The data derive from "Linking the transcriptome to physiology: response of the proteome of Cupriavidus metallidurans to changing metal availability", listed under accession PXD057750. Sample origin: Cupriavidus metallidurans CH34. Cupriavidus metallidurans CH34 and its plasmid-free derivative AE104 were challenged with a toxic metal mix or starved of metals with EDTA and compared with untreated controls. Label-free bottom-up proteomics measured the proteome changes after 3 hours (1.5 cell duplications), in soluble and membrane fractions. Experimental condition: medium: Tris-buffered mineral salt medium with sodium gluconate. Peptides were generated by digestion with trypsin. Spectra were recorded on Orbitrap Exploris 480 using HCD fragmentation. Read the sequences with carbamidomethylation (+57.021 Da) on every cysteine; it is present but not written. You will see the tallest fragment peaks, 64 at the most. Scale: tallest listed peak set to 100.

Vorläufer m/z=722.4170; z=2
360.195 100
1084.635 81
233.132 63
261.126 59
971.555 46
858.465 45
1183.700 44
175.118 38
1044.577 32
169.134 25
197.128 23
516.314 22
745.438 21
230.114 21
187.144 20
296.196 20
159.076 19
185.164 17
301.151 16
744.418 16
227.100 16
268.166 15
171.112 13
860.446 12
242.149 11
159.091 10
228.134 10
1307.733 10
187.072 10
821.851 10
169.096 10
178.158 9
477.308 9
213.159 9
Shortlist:
  M[Oxidation]LVLLNIDEVIR - 0.99
Theoretical neutral mass: 1442.8167 Da
Error: +1.9 ppm
Backbone bonds with an ion: 7 of 11
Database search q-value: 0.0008
Protein match: DNA topoisomerase 4 subunit A (parC, Q1LKD0)
Residues: 411-422
Taxon: Cupriavidus metallidurans
Precursor neutral mass: 1442.819 Da
Order taken from the database: M1-L2, I7-D8, E9-I11
Explained peaks: {"y1": 175.118, "internal-LV-28": 185.164, "b2-64": 197.128, "internal-LV": 213.159, "internal-LN": 228.134, "a2": 233.132, "b2": 261.126, "b3-64": 296.196, "b3": 360.195, "y4": 516.314, "y6": 744.418, "y7": 858.465, "y8": 971.555, "y9": 1084.635, "y10": 1183.700}
Likely interfering peptide: TGAAVALDALSLWR, 2+, precursor 722.40. Ions: b2 159.076, b3 230.114, b4 301.151, y6 745.438, y9 1044.577